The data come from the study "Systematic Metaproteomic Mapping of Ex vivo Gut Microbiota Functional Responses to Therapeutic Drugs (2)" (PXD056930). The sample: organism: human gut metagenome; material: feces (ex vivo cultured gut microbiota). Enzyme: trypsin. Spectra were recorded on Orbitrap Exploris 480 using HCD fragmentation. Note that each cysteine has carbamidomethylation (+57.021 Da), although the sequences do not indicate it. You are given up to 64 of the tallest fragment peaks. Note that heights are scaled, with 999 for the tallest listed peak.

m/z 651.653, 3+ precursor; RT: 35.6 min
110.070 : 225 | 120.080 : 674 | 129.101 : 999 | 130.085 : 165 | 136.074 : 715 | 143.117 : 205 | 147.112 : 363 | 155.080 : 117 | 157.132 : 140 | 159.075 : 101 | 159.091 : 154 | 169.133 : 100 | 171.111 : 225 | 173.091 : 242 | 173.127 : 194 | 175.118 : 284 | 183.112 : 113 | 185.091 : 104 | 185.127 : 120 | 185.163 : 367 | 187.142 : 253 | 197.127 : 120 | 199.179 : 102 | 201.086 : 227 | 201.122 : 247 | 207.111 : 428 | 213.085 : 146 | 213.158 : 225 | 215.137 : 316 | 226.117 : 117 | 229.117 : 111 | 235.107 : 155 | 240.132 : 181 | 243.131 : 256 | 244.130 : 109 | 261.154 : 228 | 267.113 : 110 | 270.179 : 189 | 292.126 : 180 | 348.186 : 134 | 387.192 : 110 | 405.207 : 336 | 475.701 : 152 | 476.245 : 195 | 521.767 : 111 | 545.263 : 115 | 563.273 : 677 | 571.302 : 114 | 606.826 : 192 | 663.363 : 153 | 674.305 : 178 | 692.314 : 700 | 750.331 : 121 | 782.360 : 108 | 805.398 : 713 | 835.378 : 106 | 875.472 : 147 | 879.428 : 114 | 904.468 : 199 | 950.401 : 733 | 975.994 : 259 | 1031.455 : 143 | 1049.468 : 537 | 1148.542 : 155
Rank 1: AEEKTEFDVVLESAGSNK 0.99
Elemental formula: C83H133N21O33; Calculated monoisotopic mass: 1951.9375 Da; Explained intensity: 60%; Bonds covered: 12 of 17; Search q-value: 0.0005; Precursor neutral mass: 1951.937 Da; Residues whose order the peaks leave open: A1-E2, E3-F7
Assignments: 129.101 is y1-H2O | 950.401 is b8 | 805.398 is y8 | 692.314 is y7 | 563.273 is y6 | 120.080 is imm(F) | 1049.468 is b9 | 185.163 is internal VL-CO | 147.112 is y1 | 405.207 is y4 | 215.137 is internal LE-CO | 243.131 is internal LE | 173.091 is a2 | 261.154 is y2 | 201.086 is b2 | 213.158 is internal VL | 904.468 is y9 | 476.245 is y5 | 674.305 is y7-H2O | 130.085 is y1-NH3 | 1148.542 is b10 | 475.701 is b8²⁺ | 1031.455 is b9-H2O | 348.186 is y3 | 545.263 is y6-H2O | 387.192 is y4-H2O | 244.130 is y2-NH3 | 835.378 is b7 | 159.075 is internal SA